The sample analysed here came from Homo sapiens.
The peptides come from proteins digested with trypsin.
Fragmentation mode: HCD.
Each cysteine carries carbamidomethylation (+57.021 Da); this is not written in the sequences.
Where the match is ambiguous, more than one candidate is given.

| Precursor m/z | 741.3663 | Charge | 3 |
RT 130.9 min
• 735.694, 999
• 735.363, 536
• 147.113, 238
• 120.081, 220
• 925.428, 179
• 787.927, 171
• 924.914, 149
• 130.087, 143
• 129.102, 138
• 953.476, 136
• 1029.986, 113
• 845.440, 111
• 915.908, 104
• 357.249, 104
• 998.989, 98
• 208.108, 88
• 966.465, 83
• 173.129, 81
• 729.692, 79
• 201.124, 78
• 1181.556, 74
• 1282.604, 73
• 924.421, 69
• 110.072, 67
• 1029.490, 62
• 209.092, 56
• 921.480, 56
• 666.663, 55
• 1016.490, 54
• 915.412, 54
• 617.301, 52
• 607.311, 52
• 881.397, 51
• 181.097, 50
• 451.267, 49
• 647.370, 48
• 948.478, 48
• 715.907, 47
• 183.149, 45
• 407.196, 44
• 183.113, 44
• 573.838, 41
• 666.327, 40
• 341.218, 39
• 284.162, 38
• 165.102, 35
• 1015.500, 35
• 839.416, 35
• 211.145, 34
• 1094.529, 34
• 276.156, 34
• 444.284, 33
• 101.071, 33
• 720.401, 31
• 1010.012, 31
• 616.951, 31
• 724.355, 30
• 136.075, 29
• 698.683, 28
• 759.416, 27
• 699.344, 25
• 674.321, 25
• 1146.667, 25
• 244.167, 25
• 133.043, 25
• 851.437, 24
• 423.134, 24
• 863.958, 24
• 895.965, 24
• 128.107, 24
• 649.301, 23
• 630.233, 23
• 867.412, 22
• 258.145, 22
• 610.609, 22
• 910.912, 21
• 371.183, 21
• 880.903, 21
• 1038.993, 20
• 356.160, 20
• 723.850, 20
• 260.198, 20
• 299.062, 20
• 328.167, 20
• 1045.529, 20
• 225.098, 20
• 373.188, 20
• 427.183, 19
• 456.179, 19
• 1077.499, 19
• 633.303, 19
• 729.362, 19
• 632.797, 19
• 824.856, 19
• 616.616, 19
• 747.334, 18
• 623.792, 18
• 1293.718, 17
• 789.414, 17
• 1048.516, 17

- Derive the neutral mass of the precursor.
  2221.077 Da = 3 × (m/z − 1.00728).

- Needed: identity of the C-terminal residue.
  That is lysine (K).

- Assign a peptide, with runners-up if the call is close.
  QPFCDGSHFFQRTGLSPLK [confident]

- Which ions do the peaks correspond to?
  a1 at 101.071; Imm-H at 110.072; Imm-F at 120.081; y1-H2O at 129.102; y1-NH3 at 130.087; Imm-C(cam) at 133.043; y1 at 147.113; int. LS-CO at 173.129; int. LS-H2O at 183.113; int. PL-CO at 183.149; int. LS at 201.124; b2-H2O at 208.108; b2-NH3 at 209.092; int. PL at 211.145; int. SH at 225.098; int. GLS at 258.145; y2 at 260.198; b3-NH3 at 356.160; y3 at 357.249; b3 at 373.188; int. FCD at 423.134; y4 at 444.284; b8-H2O++ at 456.179; y10++ at 573.838; b5-H2O at 630.233; y11++ at 647.370; y17+++ at 666.327; y17+++ iso1 at 666.663; y18+++ at 698.683; y12++ at 715.907; parent-H2O+++ at 735.363; parent-NH3+++ at 735.694; y13++ at 759.416; y14++ at 787.927; b14-NH3++ at 824.856; y15++ at 845.440; b15-H2O++ at 880.903; b15-NH3++ at 881.397; b16-H2O++ at 924.421; b16-NH3++ at 924.914; y17++ at 998.989; b18-H2O++ at 1029.490; b18-NH3++ at 1029.986; y10 at 1146.667